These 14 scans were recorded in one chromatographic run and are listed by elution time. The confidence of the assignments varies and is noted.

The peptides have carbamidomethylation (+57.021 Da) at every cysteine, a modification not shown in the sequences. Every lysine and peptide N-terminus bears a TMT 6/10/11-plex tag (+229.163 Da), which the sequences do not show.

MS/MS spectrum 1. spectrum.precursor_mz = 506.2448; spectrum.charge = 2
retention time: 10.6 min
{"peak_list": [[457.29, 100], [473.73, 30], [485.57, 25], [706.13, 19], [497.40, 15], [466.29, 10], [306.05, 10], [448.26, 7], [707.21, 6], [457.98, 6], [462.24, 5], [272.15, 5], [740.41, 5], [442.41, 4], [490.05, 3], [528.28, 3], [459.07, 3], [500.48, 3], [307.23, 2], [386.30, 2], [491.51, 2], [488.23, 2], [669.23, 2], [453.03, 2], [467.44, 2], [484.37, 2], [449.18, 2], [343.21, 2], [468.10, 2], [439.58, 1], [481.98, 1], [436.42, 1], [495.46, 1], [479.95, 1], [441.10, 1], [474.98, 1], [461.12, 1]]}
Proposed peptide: S(ph)SANAPR
Match confidence: about even, 50%
Also possible: SS(ph)ANAPR [about even, 45%]
Localization is not certain.
From protein: Serine/arginine repetitive matrix protein 3 (Srrm3, Q80WV7)
Location: 395-401
What each peak is (top candidate): 272.15: y2 +PR, 343.21: y3 +A, 528.28: y5 +AN, 669.23: b4, 740.41: b5 +A, 386.30: b2-H3PO4, 466.29: b2-H2O, 497.40: precursor-H2O++, 467.44: b2-H2O M+1

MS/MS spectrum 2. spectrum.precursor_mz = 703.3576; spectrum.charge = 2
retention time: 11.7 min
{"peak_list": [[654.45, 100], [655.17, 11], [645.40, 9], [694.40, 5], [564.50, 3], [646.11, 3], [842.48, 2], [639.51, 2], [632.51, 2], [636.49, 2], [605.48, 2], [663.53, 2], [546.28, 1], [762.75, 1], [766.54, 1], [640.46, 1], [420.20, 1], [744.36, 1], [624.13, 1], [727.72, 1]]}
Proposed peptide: RS(ph)SSDTSK
Match confidence: about even, 45%
Also possible: RSS(ph)SDTSK [about even, 40%]
Localization is not certain.
From protein: Synaptotagmin-17 (Syt17, Q920M7)
Location: 89-96
What each peak is (top candidate): 564.50: y3 +TSK, 842.48: b5, 654.45: precursor-H3PO4++, 694.40: precursor-H2O++

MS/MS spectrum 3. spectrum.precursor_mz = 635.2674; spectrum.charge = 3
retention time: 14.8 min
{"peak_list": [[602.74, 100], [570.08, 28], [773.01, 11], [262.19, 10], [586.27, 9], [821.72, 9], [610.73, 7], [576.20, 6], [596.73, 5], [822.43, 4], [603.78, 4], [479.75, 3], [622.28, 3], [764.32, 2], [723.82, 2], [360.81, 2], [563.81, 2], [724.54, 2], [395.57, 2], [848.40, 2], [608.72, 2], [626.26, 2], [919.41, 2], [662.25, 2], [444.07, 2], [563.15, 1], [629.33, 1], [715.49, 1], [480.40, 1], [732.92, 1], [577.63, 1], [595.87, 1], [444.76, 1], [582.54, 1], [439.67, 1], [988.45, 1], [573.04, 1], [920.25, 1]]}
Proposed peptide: QRS(ph)HS(ph)AGEVGEDSR
Match confidence: almost certain, 99%
Modified residues: phosphorylation on S3 and phosphorylation on S5
Theoretical neutral mass: 1902.7825 Da
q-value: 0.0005
From protein: E3 ubiquitin-protein ligase HECW2 (Hecw2, Q6I6G8)
Location: 1044-1057
What each peak is: 262.19: y2 +SR, 764.32: b11++, 821.72: b12++ +D, 988.45: y10-H3PO4, 360.81: b4-H3PO4++, 479.75: b6-H3PO4++, 622.28: b9-H3PO4++, 773.01: b12-H3PO4++, 602.74: precursor-H3PO4+++

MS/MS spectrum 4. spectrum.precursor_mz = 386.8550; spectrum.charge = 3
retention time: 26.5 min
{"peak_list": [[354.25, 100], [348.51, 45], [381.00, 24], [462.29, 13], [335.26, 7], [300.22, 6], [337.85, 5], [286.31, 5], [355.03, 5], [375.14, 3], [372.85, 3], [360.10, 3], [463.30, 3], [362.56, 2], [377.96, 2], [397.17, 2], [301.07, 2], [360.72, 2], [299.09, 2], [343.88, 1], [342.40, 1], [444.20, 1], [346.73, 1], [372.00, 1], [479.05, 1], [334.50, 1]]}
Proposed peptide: S(ph)YHSSLR
Match confidence: about even, 60%
Also possible: SYHS(ph)SLR [less likely, 15%]; SY(ph)HSSLR [less likely, 15%]
Localization is not certain.
From protein: Voltage-dependent R-type calcium channel subunit alpha-1E (Cacna1e, Q61290)
Location: 2013-2019
What each peak is (top candidate): 375.14: y3 +SLR, 397.17: b1 +S(ph), 462.29: y4 or b2-H3PO4, 354.25: precursor-H3PO4+++, 381.00: precursor-H2O+++

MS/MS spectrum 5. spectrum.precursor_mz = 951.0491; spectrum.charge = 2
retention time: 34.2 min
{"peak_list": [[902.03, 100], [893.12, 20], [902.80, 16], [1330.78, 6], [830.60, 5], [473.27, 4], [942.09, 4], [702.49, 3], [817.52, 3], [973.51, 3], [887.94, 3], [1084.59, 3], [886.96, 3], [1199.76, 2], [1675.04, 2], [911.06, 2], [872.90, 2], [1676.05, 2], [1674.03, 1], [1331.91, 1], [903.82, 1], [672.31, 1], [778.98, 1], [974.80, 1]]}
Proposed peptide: KDDKSS(ph)PK
Match confidence: more likely than not, 80%
Also possible: KDDKS(ph)SPK [less likely, 10%]
Localization is not certain.
From protein: Sodium/potassium-transporting ATPase subunit alpha-3 (Atp1a3, Q6PIC6)
Location: 5-12
What each peak is (top candidate): 473.27: y2 +PK, 1084.59: y5 +KSS(ph), 1199.76: y6 +D, 702.49: b2 +KD, 817.52: b3 +D, 1330.78: b6-H3PO4, 902.03: precursor-H3PO4++, 942.09: precursor-H2O++, 1331.91: b6-H3PO4 M+1

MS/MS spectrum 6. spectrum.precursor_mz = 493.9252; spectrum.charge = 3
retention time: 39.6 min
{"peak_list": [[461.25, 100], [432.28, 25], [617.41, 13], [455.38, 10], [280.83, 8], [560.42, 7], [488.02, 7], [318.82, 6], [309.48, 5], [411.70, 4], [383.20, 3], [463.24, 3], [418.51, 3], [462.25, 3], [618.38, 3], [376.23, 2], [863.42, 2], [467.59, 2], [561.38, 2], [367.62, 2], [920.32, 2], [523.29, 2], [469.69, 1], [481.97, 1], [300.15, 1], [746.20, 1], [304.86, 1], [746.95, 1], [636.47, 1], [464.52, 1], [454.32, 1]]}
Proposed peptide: SHS(ph)LEGPSK
Match confidence: highly likely, 90%
Also possible: S(ph)HSLEGPSK [less likely, 10%]
Localization is not certain.
Modified residues: phosphorylation on S3
Theoretical neutral mass: 1478.7536 Da
From protein: Disks large-associated protein 1 (Dlgap1, Q9D415)
Location: 152-160
What each peak is (top candidate): 376.23: y1 +K, 463.24: y2 +S, 560.42: y3 +P, 280.83: y3++, 617.41: y4 +G, 309.48: y4++, 863.42: b5, 432.28: b5++, 523.29: b3-H3PO4, 318.82: b4-H3PO4++, 383.20: b5-H3PO4++, 411.70: b6-H3PO4++, 461.25: precursor-H3PO4+++, 488.02: precursor-H2O+++, 561.38: y3 M+1, 618.38: y4 M+1

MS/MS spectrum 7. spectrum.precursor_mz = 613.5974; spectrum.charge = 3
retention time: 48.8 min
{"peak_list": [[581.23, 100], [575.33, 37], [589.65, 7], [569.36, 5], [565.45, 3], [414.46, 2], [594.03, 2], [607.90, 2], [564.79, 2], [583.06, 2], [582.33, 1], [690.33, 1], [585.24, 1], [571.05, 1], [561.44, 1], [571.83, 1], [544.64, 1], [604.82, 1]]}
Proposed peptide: HMSS(ph)MEHSEEGLR
Match confidence: about even, 55%
Also possible: HMS(ph)SMEHSEEGLR [less likely, 35%]
Localization is not certain.
From protein: BCAS3 microtubule associated cell migration factor (Bcas3, Q8CCN5)
Location: 847-859
What each peak is (top candidate): 414.46: y7++, 575.33: b7++, 581.23: precursor-H3PO4+++

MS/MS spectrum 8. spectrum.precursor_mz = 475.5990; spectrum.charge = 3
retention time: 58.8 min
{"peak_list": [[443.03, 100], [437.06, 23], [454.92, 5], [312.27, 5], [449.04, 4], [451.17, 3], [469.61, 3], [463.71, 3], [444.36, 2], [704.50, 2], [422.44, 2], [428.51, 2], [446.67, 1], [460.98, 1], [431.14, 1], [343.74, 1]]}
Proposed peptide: RAPS(ph)TTLTLR
Match confidence: about even, 40%
Also possible: RAPSTTLT(ph)LR [less likely, 10%]
Localization is not certain.
What each peak is (top candidate): 312.27: b4-H3PO4++, 443.03: precursor-H3PO4+++

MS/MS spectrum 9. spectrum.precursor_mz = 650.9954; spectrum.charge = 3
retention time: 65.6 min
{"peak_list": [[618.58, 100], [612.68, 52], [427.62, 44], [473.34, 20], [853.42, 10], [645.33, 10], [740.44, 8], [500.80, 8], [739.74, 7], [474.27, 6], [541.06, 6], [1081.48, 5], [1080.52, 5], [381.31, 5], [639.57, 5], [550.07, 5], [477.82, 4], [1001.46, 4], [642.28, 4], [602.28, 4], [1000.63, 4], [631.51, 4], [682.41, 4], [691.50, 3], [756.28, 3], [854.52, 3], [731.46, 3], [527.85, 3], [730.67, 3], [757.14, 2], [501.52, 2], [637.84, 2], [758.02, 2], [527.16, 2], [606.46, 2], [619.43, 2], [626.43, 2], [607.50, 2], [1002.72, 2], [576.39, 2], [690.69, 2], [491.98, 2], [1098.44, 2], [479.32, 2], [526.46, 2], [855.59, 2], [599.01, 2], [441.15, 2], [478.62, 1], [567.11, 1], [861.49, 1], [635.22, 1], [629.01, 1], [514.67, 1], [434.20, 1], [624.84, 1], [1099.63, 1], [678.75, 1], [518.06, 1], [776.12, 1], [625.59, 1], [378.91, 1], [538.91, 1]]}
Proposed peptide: SQS(ph)FTHTPPADPK
Match confidence: less likely, 35%
Also possible: SQSFT(ph)HTPPADPK [less likely, 30%]; S(ph)QSFTHTPPADPK [less likely, 20%]
Localization is not certain.
From protein: Centrosomal protein of 170 kDa protein B (Cep170b, Q80U49)
Location: 419-431
What each peak is (top candidate): 473.34: y2 +PK, 756.28: y5 +PAD, 853.42: y6 +P, 427.62: y6++, 477.82: y7++ +T, 682.41: b10++, 1000.63: b7-H3PO4, 1080.52: b7-H2O, 500.80: b7-H3PO4++, 618.58: precursor-H3PO4+++, 645.33: precursor-H2O+++, 474.27: y2 M+1, 854.52: y6 M+1

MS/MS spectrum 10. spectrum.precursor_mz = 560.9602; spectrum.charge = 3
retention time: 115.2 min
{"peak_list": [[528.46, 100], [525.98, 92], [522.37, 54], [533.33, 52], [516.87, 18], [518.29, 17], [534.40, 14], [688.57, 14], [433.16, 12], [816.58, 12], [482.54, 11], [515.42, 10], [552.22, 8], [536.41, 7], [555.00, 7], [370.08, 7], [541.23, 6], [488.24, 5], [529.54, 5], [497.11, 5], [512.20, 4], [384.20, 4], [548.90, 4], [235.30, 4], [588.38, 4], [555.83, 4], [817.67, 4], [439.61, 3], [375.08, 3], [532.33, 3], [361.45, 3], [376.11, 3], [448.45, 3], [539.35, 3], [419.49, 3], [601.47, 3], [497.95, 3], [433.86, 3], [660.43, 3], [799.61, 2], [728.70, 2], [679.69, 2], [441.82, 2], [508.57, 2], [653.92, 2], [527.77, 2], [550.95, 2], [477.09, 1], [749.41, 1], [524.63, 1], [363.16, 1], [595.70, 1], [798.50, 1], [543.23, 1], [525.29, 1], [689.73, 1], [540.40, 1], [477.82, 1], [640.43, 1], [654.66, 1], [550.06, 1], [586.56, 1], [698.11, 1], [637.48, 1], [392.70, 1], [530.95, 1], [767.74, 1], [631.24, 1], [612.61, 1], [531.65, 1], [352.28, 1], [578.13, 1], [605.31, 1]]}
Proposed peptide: FSS(ph)PHQSLLSIR
Match confidence: more likely than not, 75%
Also possible: FS(ph)SPHQSLLSIR [less likely, 25%]
Localization is not certain.
From protein: Sodium channel protein type 2 subunit alpha (Scn2a, B1AWN6)
Location: 552-563
What each peak is (top candidate): 601.47: y5, 688.57: y6 +S, 816.58: y7 +Q, 525.98: y9++ +PH, 433.16: b5++, 516.87: y9-H2O++, 533.33: b3-H3PO4, 384.20: b5-H3PO4++, 448.45: b6-H3PO4++, 528.46: precursor-H3PO4+++, 534.40: b3-H3PO4 M+1, 689.73: y6 M+1, 817.67: y7 M+1

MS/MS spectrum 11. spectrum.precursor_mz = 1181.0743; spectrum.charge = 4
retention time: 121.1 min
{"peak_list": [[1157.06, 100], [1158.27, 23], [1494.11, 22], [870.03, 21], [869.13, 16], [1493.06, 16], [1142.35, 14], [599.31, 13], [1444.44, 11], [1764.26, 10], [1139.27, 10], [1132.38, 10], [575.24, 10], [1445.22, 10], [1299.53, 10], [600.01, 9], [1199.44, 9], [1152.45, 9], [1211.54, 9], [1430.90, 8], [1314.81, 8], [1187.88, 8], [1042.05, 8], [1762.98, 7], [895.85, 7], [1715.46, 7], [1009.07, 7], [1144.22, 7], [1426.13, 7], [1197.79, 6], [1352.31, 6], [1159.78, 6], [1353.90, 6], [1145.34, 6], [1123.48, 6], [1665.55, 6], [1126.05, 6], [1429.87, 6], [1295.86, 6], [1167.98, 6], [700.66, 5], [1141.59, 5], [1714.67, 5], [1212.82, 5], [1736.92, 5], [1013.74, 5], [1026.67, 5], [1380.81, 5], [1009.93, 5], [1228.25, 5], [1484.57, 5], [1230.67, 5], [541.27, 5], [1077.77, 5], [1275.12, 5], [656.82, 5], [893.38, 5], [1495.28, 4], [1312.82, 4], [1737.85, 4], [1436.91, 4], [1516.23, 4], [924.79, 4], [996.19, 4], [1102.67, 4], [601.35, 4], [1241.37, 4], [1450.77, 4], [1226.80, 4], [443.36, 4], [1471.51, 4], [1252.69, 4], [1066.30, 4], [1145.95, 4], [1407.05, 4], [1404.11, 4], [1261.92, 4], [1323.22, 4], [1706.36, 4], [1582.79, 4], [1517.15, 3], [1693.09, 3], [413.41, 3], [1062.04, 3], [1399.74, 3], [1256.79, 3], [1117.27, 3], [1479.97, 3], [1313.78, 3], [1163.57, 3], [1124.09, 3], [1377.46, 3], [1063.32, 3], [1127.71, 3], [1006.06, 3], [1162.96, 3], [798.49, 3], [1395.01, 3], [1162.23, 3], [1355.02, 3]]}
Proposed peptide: LSAGAAPSEES(ph)PERPVEPTEEQQQQPPTEDPQFLHQAK
Match confidence: highly likely, 90%
Modified residues: phosphorylation on S11
Theoretical neutral mass: 4720.2700 Da
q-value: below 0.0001
From protein: Synapse-associated protein 1 (Syap1, Q9D5V6)
Location: 32-69
What each peak is: 575.24: y3 +QAK, 1197.79: y8, 599.31: y8++, 1312.82: y9 +D, 1736.92: y13, 869.13: y13++, 1142.35: b10, 1132.38: y27-H2O+++, 1211.54: b11-H3PO4, 1123.48: b20-H3PO4++, 1444.44: b25-H3PO4++, 1493.06: b26-H3PO4++ or b25++, 1157.06: precursor-H3PO4++++, 1313.78: y9 M+1, 1737.85: y13 M+1

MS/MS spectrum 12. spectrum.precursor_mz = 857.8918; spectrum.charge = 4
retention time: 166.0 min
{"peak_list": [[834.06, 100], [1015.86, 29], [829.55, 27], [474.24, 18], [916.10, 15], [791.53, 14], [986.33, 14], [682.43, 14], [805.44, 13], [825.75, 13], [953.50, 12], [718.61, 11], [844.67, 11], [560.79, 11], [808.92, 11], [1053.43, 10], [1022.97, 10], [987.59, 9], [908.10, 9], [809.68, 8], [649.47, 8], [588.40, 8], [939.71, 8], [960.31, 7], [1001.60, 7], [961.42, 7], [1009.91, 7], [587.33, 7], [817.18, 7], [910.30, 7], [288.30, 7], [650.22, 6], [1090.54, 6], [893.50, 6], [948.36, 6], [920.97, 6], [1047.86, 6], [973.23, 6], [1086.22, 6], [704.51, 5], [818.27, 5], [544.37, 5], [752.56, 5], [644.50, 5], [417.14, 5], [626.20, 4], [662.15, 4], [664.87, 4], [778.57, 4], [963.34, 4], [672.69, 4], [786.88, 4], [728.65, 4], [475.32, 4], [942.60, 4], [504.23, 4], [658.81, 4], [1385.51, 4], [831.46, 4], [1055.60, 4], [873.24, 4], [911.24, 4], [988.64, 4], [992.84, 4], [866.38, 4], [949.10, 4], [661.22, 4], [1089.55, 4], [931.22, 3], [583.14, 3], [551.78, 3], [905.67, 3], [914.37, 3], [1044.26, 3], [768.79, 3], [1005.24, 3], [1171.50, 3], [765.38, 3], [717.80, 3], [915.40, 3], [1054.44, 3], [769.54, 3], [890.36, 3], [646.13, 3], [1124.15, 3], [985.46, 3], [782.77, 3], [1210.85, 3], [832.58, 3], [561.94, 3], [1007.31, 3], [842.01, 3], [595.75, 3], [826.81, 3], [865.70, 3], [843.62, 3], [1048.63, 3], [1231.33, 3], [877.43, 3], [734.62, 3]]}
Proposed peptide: AVQHLQTISNLS(ph)ENQAS(ph)EEEDELGELR
Match confidence: highly likely, 85%
Also possible: AVQHLQTIS(ph)NLSENQAS(ph)EEEDELGELR [less likely, 10%]
Localization is not certain.
Modified residues: phosphorylation on S12 and phosphorylation on S17
Theoretical neutral mass: 3427.5385 Da
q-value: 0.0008
From protein: Protein phosphatase 1 regulatory subunit 1B (Ppp1r1b, Q60829)
Location: 81-107
What each peak is (top candidate): 288.30: y2 +LR, 417.14: y3 +E, 474.24: y4 +G, 587.33: y5 +L, 831.46: y7 +DE, 1089.55: y9 +EE, 1385.51: y11 +S(ph)E, 778.57: b5, 560.79: b8++ +QTI, 1022.97: b16++, 752.56: b12-H3PO4++, 817.18: b13-H3PO4++, 475.32: y4 M+1

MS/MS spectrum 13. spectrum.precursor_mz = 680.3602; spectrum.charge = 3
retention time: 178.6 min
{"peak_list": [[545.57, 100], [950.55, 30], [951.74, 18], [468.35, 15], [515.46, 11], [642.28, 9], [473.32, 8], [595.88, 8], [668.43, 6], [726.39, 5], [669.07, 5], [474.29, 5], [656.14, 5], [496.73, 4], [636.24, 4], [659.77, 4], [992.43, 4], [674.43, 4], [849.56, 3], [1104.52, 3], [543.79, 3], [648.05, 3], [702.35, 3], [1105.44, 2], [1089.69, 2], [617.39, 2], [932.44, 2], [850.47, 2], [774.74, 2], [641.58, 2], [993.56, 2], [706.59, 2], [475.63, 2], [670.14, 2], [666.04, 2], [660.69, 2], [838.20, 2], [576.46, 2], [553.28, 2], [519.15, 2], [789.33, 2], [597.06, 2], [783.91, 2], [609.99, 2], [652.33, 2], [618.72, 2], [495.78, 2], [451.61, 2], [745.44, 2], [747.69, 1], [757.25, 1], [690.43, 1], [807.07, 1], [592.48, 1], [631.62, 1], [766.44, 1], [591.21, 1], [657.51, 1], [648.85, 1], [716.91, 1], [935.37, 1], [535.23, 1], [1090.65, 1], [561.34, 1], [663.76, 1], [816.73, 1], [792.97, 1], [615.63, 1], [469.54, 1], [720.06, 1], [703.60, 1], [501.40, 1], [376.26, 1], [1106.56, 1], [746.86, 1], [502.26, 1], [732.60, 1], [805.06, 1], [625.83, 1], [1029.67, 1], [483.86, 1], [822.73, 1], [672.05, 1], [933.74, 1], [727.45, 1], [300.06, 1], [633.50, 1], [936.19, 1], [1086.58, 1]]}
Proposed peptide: IDMIFTPGPPST(ph)PK
Match confidence: more likely than not, 80%
Also possible: IDMIFTPGPPS(ph)TPK [less likely, 20%]
Localization is not certain.
From protein: Potassium voltage-gated channel subfamily KQT member 3 (Kcnq3, Q8K3F6)
Location: 569-582
What each peak is (top candidate): 473.32: y2 +PK, 468.35: y6++, 992.43: y7 +G, 1089.69: y8 +P, 545.57: y8++, 595.88: y9++ +T, 702.35: b4, 849.56: b5 +F, 950.55: b6 +T, 1104.52: b8 +PG, 636.24: y3-H2O, 932.44: b6-H2O, 515.46: b7-H2O++, 543.79: b8-H2O++, 850.47: b5 M+1, 951.74: b6 M+1, 993.56: y7 M+1, 1090.65: y8 M+1, 1105.44: b8 M+1

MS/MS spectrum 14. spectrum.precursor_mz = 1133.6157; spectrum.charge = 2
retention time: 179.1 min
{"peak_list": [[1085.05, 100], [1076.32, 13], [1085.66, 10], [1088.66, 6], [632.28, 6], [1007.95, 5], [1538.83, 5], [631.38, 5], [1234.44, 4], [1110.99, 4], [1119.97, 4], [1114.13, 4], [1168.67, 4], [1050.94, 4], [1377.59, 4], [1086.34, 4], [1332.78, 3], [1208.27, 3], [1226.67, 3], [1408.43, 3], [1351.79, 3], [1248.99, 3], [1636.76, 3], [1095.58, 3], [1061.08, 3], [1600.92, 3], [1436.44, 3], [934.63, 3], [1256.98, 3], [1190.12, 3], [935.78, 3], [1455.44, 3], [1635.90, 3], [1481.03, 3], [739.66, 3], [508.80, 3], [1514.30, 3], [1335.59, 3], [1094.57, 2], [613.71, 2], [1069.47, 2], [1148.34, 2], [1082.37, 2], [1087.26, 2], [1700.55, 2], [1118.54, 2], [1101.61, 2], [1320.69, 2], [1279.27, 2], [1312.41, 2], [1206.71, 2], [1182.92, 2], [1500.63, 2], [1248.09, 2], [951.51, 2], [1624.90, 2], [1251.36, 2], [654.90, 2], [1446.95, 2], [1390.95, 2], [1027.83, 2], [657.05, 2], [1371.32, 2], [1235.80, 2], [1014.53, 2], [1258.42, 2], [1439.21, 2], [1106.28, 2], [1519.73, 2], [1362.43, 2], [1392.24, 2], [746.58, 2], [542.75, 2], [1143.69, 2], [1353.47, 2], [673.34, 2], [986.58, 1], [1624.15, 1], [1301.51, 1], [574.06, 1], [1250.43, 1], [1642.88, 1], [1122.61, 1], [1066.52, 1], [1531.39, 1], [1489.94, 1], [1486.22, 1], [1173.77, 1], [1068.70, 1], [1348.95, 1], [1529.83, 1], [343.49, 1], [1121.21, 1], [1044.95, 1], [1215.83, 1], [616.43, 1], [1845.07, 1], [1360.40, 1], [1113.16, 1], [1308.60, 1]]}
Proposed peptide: ILSDVTHS(ph)AVFGVPASK
Match confidence: about even, 55%
Also possible: ILS(ph)DVTHSAVFGVPASK [less likely, 25%]; ILSDVT(ph)HSAVFGVPASK [less likely, 5%]
Localization is not certain.
From protein: AP2-associated protein kinase 1 (Aak1, Q3UHJ0)
Location: 633-649
What each peak is (top candidate): 631.38: y4, 934.63: y7 +FGV, 1332.78: b10, 1635.90: b13 +FGV, 1085.05: precursor-H3PO4++, 1636.76: b13 M+1

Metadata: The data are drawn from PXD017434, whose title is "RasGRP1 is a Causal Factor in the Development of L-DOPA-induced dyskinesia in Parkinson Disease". The sample was prepared from Mus musculus. Digestion protease: trypsin. Instrument: Orbitrap Fusion (fragmentation by CID). Fragment tolerance: 0.5 m/z.